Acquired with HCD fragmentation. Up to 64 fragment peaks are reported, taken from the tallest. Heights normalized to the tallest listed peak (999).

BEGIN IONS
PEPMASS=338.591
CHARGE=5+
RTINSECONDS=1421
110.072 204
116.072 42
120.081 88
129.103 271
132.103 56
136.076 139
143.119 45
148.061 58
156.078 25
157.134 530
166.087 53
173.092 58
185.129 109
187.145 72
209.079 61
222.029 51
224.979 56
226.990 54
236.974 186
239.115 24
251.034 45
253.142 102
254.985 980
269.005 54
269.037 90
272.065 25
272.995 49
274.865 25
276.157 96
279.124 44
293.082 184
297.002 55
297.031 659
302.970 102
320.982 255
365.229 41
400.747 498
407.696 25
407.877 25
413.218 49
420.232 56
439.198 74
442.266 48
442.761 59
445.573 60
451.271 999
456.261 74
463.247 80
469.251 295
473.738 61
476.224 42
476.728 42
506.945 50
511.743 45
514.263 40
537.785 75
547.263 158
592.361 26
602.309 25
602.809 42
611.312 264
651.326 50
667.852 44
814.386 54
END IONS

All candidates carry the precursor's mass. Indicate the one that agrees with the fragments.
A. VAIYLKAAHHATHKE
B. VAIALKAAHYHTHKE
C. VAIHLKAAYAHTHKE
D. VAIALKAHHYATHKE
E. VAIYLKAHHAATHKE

B.

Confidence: very strong
Identified fragments: y12^3 = 469.25, y10^2 = 611.31, H immonium = 110.07, y9^2 = 547.26, Y immonium = 136.08, y2 = 276.16, y11^3 = 445.57, y1 = 148.06, y6 = 814.39, y13^3 = 506.95, y5 = 651.33, y3 = 413.22, a2 = 143.12, y8^2 = 511.74, y11^2 = 667.85, y7^2 isotope = 476.73, y7^2 = 476.22, y4 = 514.26, y10-H2O^2 = 602.31, y10^3 = 407.88, y6^2 = 407.70